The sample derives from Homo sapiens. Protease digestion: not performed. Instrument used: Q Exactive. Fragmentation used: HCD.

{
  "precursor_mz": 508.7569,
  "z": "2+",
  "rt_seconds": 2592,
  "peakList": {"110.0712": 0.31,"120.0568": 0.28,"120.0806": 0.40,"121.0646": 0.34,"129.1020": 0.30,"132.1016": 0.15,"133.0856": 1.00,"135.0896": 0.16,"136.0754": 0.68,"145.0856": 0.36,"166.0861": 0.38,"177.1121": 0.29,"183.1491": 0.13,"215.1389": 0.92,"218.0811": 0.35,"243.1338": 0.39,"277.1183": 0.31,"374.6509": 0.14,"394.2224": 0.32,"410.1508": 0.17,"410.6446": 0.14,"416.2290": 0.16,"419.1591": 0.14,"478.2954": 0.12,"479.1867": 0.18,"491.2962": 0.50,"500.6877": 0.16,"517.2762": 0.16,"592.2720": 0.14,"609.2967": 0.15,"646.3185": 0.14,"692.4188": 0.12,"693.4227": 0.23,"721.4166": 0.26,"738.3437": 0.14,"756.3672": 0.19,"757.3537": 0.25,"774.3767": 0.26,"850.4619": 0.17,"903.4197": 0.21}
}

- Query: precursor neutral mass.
  The m/z less the proton mass (1.00728), all multiplied by 2, is 1015.499 Da.

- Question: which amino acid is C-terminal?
  Phenylalanine (F).

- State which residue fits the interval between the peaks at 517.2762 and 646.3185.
  The step is 129.0423; glutamate (E) has residue mass 129.0426 and matches it.

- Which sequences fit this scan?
  LEQETHLF
Certainty: confident, 99%

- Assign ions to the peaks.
  110.0712	immonium H
120.0806	immonium F
166.0861	y1
215.1389	a2
243.1338	b2
416.2290	y3
517.2762	y4
646.3185	y5
738.3437	b6
756.3672	y6-H2O
757.3537	y6-NH3
774.3767	y6
903.4197	y7

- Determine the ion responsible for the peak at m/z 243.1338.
  m/z 243.1338 is identified as b2, representing the first 2 residues (LE), charge 1+.

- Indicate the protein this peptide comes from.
  RAD50-interacting protein 1 (RINT1, Q6NUQ1), residues 121 to 128.

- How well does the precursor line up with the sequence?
  The error is +1.8 ppm, given a calculated m/z of 508.7560.